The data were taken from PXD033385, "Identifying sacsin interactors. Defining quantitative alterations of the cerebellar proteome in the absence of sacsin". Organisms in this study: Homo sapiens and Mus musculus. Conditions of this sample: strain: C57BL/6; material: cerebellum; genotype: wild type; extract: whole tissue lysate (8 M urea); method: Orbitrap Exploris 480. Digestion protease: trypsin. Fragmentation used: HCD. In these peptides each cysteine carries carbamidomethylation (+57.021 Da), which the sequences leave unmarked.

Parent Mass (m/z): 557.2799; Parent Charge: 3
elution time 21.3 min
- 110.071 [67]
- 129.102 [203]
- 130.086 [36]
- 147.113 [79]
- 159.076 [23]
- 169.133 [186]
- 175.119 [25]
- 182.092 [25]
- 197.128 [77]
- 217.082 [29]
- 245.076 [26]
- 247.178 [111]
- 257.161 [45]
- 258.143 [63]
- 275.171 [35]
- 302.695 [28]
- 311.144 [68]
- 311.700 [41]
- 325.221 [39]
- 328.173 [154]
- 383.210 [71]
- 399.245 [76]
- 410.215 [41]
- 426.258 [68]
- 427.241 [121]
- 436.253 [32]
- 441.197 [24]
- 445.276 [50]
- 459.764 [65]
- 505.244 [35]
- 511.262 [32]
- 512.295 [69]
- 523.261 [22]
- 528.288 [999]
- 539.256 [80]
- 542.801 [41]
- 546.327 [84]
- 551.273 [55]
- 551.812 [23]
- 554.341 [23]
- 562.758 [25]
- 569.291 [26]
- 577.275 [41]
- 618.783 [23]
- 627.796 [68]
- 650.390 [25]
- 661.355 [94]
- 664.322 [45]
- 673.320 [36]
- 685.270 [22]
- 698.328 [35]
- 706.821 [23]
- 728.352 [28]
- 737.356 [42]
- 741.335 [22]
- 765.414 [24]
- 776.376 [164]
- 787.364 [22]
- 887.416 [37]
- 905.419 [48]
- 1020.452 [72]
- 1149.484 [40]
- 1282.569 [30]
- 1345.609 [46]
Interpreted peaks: 147.113 y1 +K | 275.171 y2 +Q | 445.276 y4 +GL | 546.327 y5 +T | 661.355 y6 +D | 776.376 y7 +D | 905.419 y8 +E | 1020.452 y9 +D | 1149.484 y10 +E | 1345.609 y12 +PV | 737.356 y13^2 +K | 197.128 b2 +PV | 325.221 b3 +K | 650.390 b6 +PVE | 765.414 b7 +D | 383.210 b7^2 | 505.244 b9^2 +ED | 562.758 b10^2 +D | 1282.569 b12 +TG | 698.328 b13^2 +L | 129.102 y1-H2O | 130.086 y1-NH3 | 257.161 y2-H2O | 258.143 y2-NH3 | 887.416 y8-H2O | 728.352 y13-H2O^2 | 169.133 a2 | 551.273 precursor-H2O^3 | 441.197 int(PVED) | 685.270 int(PVEDED)
Best hit: PVKPVEDEDDTGLQK
Assignment confidence: near certain
Calculated mass: 1668.8206 Da | Mass error: -1.7 ppm | Matched intensity: 41% | Bonds covered: 12 of 14 | Protein's organism: Mus musculus | Precursor neutral mass: 1668.818 Da | Residues the ladder does not order: P1-V2, P4-V5